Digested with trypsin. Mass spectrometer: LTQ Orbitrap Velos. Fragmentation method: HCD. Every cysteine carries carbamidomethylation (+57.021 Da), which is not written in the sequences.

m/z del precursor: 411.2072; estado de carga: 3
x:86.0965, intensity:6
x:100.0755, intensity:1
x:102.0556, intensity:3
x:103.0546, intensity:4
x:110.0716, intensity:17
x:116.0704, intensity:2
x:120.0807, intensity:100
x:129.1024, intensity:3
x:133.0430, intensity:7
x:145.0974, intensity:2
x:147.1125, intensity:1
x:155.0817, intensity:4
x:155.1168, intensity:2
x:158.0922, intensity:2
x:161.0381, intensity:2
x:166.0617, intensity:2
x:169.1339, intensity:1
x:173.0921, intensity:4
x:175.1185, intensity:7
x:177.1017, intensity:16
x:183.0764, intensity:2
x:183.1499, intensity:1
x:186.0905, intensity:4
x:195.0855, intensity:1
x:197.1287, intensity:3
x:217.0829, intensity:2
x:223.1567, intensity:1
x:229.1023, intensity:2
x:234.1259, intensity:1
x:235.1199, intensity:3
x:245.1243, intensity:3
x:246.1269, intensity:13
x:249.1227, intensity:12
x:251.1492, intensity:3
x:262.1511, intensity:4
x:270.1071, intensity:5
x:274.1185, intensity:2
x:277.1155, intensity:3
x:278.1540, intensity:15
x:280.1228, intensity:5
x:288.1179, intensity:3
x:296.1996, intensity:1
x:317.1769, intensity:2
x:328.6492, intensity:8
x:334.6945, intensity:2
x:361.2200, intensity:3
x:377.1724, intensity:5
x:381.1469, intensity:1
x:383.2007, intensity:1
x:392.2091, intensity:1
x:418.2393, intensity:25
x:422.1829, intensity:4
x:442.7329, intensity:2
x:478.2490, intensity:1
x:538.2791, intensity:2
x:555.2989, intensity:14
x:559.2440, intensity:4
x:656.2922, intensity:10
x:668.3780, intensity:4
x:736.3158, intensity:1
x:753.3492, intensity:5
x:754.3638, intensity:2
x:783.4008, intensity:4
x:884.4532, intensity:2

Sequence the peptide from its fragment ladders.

Given a precursor m/z of 411.2072 and a charge of 3+, the neutral mass equals 1230.600 Da.

y fragments, read from the C-terminus, starting with one water and one proton (19.018):
y1 175.1185: +156.1007 = R
y2 262.1511: +87.0326 = S
y3 361.2200: +99.0689 = V
y4 418.2393: +57.0193 = G
y5 555.2989: +137.0596 = H
y6 668.3780: +113.0791 = L/I
y7 783.4008: +115.0228 = D
y8 884.4532: +101.0524 = T
Last y ion to whole peptide (MH+): 347.15 = an unresolved gap

Reading, N- to C-terminus: [347.15]TDLHGVSR (unresolved stretches are given as masses). Read L as L or I.

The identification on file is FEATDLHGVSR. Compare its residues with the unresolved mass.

- FEA: calculated 347.148, observed 347.15
Calculated mass 1230.599 Da; observed 1230.600 Da.

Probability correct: 0.99
Peaks accounted for: {"y1": 175.1185, "y2": 262.1511, "y3": 361.2200, "y4": 418.2393, "y5": 555.2989, "y5²⁺": 278.1540, "y6": 668.3780, "y6²⁺": 334.6945, "y7": 783.4008, "y7²⁺": 392.2091, "y8": 884.4532, "y8²⁺": 442.7329, "y9²⁺": 478.2490, "b2": 277.1155, "y1-NH3": 158.0922, "y2-NH3": 245.1243, "y5-NH3": 538.2791, "y7-H2O²⁺": 383.2007, "a2": 249.1227, "int(AT-CO)": 145.0974, "int(AT-H2O)": 155.0817, "int(AT)": 173.0921, "int(HG)": 195.0855, "int(TD)": 217.0829, "int(LH-CO)": 223.1567, "int(LH)": 251.1492, "int(ATD-H2O)": 270.1071, "int(ATD)": 288.1179, "immonium L/I": 86.0965, "immonium E": 102.0556, "immonium H": 110.0716, "immonium F": 120.0807}